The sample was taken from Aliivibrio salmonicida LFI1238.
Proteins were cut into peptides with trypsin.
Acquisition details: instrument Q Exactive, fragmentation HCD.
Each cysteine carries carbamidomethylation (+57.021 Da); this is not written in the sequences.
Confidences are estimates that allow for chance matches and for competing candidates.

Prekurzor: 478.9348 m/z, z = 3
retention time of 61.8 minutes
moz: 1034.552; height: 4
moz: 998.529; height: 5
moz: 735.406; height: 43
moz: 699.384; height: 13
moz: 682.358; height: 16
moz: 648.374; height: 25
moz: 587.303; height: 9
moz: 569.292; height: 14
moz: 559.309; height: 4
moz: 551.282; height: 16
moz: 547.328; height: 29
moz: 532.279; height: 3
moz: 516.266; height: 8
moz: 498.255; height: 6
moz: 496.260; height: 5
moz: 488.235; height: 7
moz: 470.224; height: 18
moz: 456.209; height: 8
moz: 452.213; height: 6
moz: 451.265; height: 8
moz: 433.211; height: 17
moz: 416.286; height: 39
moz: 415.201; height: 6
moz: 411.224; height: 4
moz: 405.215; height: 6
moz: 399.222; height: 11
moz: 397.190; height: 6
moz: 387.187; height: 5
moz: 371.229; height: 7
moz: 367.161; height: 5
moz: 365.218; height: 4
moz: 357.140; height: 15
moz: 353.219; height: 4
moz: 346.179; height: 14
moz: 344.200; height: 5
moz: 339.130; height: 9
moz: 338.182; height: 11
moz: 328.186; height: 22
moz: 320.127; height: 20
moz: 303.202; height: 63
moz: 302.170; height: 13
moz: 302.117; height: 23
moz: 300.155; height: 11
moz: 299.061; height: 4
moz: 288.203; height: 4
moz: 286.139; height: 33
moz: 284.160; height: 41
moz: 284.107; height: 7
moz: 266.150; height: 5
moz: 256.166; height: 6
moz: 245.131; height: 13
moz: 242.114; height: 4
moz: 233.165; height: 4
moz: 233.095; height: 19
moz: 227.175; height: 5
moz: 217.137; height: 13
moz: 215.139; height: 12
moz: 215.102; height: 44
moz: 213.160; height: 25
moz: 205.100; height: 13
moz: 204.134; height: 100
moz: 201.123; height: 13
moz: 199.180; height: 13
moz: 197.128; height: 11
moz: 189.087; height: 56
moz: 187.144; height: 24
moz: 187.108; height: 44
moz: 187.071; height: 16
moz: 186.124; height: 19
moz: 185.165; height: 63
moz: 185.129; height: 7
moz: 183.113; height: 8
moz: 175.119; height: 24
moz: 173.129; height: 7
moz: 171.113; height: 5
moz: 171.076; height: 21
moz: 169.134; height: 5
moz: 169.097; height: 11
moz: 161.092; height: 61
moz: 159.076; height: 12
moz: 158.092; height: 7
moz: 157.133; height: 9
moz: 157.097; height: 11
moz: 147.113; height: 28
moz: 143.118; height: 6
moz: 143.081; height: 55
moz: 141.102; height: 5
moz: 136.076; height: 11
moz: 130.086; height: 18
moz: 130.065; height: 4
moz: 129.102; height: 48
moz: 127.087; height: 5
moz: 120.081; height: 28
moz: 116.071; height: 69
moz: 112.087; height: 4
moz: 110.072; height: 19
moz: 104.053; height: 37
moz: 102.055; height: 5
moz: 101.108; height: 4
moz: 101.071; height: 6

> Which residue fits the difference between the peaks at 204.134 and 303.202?
Taking the difference yields 99.068, in agreement with valine (V), residue mass 99.068.

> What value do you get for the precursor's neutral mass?
1433.783 Da, the result of (m/z minus 1.00728) times 3.

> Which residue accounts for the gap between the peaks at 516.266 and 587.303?
A difference of 71.037 is observed; it matches alanine (A), residue mass 71.037.

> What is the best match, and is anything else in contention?
STIVDALSTMLVGK, probability 0.99

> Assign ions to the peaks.
147.113 -> y1, 204.134 -> y2, 303.202 -> y3, 416.286 -> y4, 547.328 -> y5, 648.374 -> y6, 735.406 -> y7, 1034.552 -> y10, 189.087 -> b2, 302.170 -> b3, 516.266 -> b5, 587.303 -> b6, 129.102 -> y1-H2O, 130.086 -> y1-NH3, 186.124 -> y2-H2O, 187.108 -> y2-NH3, 451.265 -> y9-H2O 2+, 171.076 -> b2-H2O, 284.160 -> b3-H2O, 498.255 -> b5-H2O, 569.292 -> b6-H2O, 161.092 -> a2, 559.309 -> a6, 286.139 -> VDA internal, 300.155 -> DAL internal, 302.117 -> STM-H2O internal, 320.127 -> STM internal, 328.186 -> IVD internal, 344.200 -> MLV internal, 346.179 -> TML internal, 387.187 -> DALS internal, 399.222 -> IVDA internal, 433.211 -> LSTM internal, 101.108 -> immonium K, 104.053 -> immonium M

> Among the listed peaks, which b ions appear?
b2, b3, b5 and b6.

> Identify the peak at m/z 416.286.
Peak m/z 416.286 -> y4: the last 4 residues (LVGK), charge 1+.

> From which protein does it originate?
Glyceraldehyde-3-phosphate dehydrogenase (gap, B6EN84), residues 291 to 304.